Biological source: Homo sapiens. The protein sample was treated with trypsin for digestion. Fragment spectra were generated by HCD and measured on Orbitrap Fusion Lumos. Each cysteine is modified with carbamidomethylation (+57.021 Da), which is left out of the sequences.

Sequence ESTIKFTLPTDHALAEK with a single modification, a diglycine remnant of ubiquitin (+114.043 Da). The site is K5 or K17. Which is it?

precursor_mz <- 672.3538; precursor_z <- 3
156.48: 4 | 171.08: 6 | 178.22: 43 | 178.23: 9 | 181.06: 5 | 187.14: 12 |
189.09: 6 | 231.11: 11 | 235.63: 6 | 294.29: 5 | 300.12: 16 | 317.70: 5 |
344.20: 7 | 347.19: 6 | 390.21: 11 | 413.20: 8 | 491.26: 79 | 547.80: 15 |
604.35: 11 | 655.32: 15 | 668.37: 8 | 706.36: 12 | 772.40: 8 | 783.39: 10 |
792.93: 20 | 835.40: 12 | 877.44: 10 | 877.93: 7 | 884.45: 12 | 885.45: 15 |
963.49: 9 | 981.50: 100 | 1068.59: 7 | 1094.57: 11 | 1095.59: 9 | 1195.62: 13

Looking at y9²⁺ at 491.26, y10²⁺ at 547.80 and y9 at 981.50, the match is with K5, not with K17. K5 is the site: ESTIK(gg)FTLPTDHALAEK.

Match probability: 99%
Peak annotations:
189.09: a2
300.12: b3-H2O
347.19: y3
390.21: internal-K(gg)F
413.20: b4-H2O
491.26: y9²⁺
547.80: y10²⁺
604.35: internal-TIK(gg)F
668.37: y6
783.39: y7
792.93: y13²⁺
884.45: y8
963.49: y9-H2O
981.50: y9
1094.57: y10
1195.62: y11